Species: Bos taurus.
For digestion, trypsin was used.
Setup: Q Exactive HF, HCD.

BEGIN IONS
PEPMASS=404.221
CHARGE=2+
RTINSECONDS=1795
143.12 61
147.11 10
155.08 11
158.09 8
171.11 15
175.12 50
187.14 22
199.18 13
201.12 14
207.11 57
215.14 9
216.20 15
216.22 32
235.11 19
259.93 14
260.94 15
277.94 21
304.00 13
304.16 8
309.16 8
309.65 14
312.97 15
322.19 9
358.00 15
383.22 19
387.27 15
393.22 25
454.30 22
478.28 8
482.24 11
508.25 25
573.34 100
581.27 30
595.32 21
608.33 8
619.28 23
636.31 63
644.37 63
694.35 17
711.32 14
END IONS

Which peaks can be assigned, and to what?
- y1+, 175.12
- y3+, 387.27
- y5+, 573.34
- y6+, 644.37
- b2+, 235.11
- y1-NH3+, 158.09
- a2+, 207.11

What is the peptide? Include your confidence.
YAGEVLR
Estimated probability: 90%

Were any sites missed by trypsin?
None were missed.

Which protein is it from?
Tetraspanin-13 (TSPAN13, Q3ZBV0), residues 161 to 167.